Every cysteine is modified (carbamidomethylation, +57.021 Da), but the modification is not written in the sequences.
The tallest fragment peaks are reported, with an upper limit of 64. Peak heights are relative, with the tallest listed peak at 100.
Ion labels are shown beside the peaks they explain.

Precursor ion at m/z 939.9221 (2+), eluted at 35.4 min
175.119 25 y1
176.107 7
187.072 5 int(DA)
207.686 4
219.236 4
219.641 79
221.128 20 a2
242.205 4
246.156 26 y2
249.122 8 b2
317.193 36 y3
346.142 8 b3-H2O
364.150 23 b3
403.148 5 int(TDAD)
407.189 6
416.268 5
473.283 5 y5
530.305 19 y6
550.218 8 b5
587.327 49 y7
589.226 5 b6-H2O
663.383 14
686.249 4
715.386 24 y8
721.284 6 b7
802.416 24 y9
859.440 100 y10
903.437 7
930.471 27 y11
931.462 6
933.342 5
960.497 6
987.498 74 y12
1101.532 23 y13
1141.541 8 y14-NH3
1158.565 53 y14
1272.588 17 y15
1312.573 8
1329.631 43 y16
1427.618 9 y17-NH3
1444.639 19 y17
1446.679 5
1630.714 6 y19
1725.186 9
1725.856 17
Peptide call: FTDADGNGNGAGSQGGGVAAR
Reliability: 99%
Chemical formula: C74H115N27O31 | Explained intensity: 78% | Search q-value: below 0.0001 | Protein match: FI21236p1 (rump, Q9VHC7) | Protein positions: 28-48 | Organism: Drosophila melanogaster | Order not shown by the fragments: F1-T2, G17-V18

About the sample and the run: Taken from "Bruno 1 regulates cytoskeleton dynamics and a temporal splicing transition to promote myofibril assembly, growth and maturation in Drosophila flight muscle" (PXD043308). The analysed material came from Drosophila melanogaster. Sample conditions: material: flight muscle. Protein cleavage by trypsin. For these measurements the instrument was Q Exactive HF and fragmentation was done by HCD.